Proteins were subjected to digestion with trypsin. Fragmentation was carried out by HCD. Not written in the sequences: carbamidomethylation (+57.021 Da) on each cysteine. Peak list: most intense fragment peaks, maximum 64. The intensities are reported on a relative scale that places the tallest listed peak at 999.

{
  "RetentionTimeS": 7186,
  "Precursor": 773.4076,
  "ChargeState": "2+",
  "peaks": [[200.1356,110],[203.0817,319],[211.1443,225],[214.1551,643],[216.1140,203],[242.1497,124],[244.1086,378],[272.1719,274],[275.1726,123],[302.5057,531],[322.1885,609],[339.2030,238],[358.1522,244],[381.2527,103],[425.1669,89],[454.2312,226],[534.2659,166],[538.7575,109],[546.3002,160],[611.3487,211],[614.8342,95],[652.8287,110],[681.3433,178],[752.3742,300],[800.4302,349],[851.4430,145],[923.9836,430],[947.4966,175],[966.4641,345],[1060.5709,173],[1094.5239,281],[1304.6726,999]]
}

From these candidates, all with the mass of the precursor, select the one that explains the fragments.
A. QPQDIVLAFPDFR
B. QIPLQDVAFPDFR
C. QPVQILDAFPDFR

B
The counts of b and y ions that match are 4 for A, 11 for B and 4 for C.

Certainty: very high
Labelled peaks: 211.1443 -> internal IP | 214.1551 -> a2 | 242.1497 -> b2 | 322.1885 -> y2 | 339.2030 -> b3 | 454.2312 -> internal PLQD | 534.2659 -> y4 | 538.7575 -> y9-H2O^2+ | 652.8287 -> y11^2+ | 681.3433 -> y5 | 752.3742 -> y6 | 851.4430 -> y7 | 966.4641 -> y8 | 1094.5239 -> y9 | 1304.6726 -> y11